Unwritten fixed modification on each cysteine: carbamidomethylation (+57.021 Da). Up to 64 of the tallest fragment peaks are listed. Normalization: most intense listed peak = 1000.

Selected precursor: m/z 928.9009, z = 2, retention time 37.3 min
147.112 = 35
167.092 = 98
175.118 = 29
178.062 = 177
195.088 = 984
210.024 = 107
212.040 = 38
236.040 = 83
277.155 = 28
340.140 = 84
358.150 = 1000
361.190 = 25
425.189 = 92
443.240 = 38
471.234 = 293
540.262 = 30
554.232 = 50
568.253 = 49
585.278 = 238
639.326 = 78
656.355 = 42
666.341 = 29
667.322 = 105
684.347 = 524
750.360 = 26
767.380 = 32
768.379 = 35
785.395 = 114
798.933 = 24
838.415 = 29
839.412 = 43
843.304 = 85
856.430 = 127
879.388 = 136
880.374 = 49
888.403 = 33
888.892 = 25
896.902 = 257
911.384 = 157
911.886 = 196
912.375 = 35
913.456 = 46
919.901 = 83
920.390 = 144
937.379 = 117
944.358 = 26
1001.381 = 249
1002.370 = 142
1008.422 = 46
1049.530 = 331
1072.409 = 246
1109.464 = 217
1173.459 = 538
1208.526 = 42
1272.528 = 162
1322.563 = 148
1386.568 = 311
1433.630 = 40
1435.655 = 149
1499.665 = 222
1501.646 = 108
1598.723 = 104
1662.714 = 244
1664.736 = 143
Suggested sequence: GHYLNVTAGTCEEMM(ox)K 50% or GHYLNVTAGTCEEM(ox)MK 45%
Protein: Ribulose bisphosphate carboxylase large chain (cbbL, P54205)
Taxon: Synechocystis sp.
Precursor neutral mass: 1855.787 Da
Fragment ions (best match): y1 at 147.112; a2 at 167.092; b2 at 195.088; internal YL at 277.155; b3-18 at 340.140; b3 at 358.150; y3-64 at 361.190; y3 at 425.189; a4 at 443.240; b4 at 471.234; y4 at 554.232; b5-17 at 568.253; b5 at 585.278; a6 at 656.355; b6-18 at 666.341; b6-17 at 667.322; b6 at 684.347; b7-18 at 767.380; b7 at 785.395; b8-18 at 838.415; b8-17 at 839.412; y6 at 843.304; b8 at 856.430; p-64(2+) at 896.902; b9 at 913.456; p-18(2+) at 919.901; p-17(2+) at 920.390; y8-64 at 937.379; y7 at 944.358; y8 at 1001.381; y9 at 1072.409; y10-64 at 1109.464; y10 at 1173.459; y11-64 at 1208.526; y11 at 1272.528; y12-64 at 1322.563; y12 at 1386.568; y13-64 at 1435.655; y13 at 1499.665; y14-64 at 1598.723; y14 at 1662.714

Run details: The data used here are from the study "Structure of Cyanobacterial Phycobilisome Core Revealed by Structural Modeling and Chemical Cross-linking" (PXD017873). The sample material stems from Synechocystis sp. PCC 6803 substr. GT-S. The digest was prepared with trypsin. The data come from Q Exactive HF.